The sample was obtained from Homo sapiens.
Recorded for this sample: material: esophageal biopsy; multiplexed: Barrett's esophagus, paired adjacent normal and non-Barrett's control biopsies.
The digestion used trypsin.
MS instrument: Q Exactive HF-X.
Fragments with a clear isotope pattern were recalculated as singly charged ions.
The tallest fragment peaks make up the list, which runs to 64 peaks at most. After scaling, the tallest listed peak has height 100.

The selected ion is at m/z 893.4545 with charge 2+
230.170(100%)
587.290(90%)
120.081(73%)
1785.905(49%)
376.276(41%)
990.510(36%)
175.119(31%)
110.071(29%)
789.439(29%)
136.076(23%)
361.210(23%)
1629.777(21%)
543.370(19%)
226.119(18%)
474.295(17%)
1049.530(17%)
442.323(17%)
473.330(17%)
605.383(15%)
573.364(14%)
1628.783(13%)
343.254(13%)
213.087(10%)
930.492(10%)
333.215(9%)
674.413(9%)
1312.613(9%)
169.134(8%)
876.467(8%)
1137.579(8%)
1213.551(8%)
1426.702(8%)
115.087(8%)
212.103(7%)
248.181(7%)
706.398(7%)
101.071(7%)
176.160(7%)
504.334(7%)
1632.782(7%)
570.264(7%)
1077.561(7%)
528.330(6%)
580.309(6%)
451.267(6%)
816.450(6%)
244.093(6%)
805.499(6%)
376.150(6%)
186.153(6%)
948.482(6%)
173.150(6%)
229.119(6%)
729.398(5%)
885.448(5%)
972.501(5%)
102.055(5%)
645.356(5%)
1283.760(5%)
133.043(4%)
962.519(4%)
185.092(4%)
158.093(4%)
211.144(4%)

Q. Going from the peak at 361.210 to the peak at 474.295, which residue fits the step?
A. Delta = 113.085; match: leucine or isoleucine (L/I) (residue mass 113.084).

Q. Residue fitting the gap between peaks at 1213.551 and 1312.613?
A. The difference is 99.062, which corresponds to valine (V), residue mass 99.068.

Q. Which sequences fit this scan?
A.
1) (+229.16)-MLVNENFEEYLR	almost certain, 99%

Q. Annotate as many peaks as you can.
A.
  102.055 E immonium
  120.081 F immonium
  136.076 Y immonium
  158.093 y1-NH3
  175.119 y1
  230.170 cleaved tag
  333.215 a1
  361.210 b1
  451.267 y3
  474.295 b2
  573.364 b3
  580.309 y4
  816.450 b5
  930.492 b6
  1077.561 b7
  1213.551 y9
  1312.613 y10
  1785.905 parent

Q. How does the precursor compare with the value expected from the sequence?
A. The error is -1.4 ppm relative to the theoretical m/z of 893.4558.

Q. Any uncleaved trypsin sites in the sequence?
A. No missed sites.

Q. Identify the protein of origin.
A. Retinol-binding protein 1 (RBP1, P09455), residues 11 to 22.